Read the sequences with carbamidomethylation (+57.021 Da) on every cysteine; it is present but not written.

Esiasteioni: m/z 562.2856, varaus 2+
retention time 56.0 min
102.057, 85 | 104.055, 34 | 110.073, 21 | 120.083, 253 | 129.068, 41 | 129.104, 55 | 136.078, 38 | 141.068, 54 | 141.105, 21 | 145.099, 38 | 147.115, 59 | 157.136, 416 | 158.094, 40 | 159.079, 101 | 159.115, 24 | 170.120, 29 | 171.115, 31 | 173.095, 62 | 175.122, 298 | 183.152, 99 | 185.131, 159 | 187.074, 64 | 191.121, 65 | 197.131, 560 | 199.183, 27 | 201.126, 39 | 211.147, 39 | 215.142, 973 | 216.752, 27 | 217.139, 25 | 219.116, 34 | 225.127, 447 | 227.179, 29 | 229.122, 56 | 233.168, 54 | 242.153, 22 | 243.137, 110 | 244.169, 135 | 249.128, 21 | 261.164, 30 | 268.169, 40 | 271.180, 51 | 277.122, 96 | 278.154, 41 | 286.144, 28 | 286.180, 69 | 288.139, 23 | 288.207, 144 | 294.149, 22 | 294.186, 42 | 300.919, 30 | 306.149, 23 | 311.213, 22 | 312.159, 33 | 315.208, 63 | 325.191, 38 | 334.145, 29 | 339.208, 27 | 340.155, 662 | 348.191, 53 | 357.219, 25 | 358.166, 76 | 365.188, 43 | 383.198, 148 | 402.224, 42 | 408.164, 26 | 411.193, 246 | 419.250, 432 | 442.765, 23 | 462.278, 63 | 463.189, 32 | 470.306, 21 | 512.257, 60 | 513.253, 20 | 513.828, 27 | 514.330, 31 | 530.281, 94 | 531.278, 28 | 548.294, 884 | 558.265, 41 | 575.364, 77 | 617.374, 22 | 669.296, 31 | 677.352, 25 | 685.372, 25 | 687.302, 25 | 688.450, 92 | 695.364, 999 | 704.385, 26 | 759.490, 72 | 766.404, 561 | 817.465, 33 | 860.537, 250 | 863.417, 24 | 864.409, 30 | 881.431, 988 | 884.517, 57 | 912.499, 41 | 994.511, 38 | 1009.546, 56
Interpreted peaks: 175.122 y1 +R, 288.207 y2 +L, 419.250 y3 +M, 548.294 y4 +E, 695.364 y5 +F, 766.404 y6 +A, 881.431 y7 +D, 994.511 y8 +L, 243.137 b2 +EL, 358.166 b3 +D, 158.094 y1-NH3, 271.180 y2-NH3, 402.224 y3-NH3, 530.281 y4-H2O, 677.352 y5-H2O, 863.417 y7-H2O, 864.409 y7-NH3, 225.127 b2-H2O, 340.155 b3-H2O, 411.193 b4-H2O, 558.265 b5-H2O, 687.302 b6-H2O, 102.057 a1, 215.142 a2, 159.079 DA-CO internal, 187.074 DA internal, 191.121 AF-CO internal, 201.126 LD-CO internal, 219.116 AF internal, 229.122 LD internal, 249.128 FE-CO internal, 277.122 FE internal, 334.145 DAF internal, 408.164 FEM internal, 463.189 DAFE internal, 104.055 immonium M, 120.083 immonium F
Interpretation: ELDAFEMLR
Estimated probability: 99%
Modified residues: none | Molecular formula: C49H78N12O16S | Theoretical neutral mass: 1122.5379 Da | Precursor mass error: +16.6 ppm | Explained intensity: 68% | Backbone bonds with an ion: 8 of 8 | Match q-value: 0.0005 | Precursor neutral mass: 1122.557 Da | Residues the ladder does not order: none

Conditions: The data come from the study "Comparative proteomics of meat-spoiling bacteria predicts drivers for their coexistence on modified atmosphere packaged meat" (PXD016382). Sample details: material: bacterial cells; medium: meat simulation medium; time: exponential growth phase. The sample was digested using trypsin. Setup: Q Exactive HF-X, HCD.